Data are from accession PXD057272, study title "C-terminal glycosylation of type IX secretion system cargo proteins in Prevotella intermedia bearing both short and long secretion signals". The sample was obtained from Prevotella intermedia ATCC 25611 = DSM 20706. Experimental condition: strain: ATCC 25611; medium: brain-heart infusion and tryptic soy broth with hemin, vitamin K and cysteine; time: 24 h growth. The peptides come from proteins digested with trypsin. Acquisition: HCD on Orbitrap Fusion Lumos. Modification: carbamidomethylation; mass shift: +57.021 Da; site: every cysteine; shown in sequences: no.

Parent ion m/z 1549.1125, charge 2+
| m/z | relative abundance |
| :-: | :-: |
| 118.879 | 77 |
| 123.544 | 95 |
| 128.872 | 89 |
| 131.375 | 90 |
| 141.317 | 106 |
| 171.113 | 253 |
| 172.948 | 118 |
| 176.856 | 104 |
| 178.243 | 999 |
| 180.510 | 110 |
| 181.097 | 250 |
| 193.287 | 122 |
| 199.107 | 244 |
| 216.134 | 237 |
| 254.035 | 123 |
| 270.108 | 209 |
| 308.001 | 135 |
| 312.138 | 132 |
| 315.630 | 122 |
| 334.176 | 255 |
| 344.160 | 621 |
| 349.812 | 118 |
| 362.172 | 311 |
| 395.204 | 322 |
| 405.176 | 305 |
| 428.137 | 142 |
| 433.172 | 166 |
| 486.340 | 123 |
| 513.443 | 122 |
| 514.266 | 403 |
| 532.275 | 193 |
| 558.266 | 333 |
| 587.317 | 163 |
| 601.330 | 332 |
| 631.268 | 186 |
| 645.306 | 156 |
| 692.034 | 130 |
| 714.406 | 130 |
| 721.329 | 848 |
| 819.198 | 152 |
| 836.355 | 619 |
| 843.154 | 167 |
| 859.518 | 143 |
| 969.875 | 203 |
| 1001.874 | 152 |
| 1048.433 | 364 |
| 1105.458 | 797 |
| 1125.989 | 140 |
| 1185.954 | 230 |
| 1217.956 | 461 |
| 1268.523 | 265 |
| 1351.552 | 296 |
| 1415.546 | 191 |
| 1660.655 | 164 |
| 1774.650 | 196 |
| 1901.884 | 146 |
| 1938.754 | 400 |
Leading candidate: VAMPTYPGDYPMDEDM(ox)YGPDDYYGYR (confidence 0.90)
Elemental formula: C138H185N29O47S3
Theoretical neutral mass: 3096.2140 Da
Cleavages seen: 12 of 25
Residues the ladder does not order: V1-A2, M3-Y6, P7-Y10, P11-M12, D13-D15, P19-D20, G24-R26
What each peak is: [(395.204, "y3"), (558.266, "y4"), (721.329, "y5"), (836.355, "y6"), (1048.433, "y8"), (1105.458, "y9"), (1268.523, "y10"), (1415.546, "y11"), (1774.650, "y14"), (1001.874, "y16^2"), (1217.956, "y20^2"), (171.113, "b2"), (1351.552, "y11-CH4SO"), (1938.754, "y16-CH4SO"), (969.875, "y16-CH4SO^2"), (1185.954, "y20-CH4SO^2"), (645.306, "b6-H2O"), (270.108, "PGD internal"), (344.160, "PTY-H2O internal"), (362.172, "PTY internal"), (433.172, "YPGD internal"), (631.268, "PTYPGD internal")]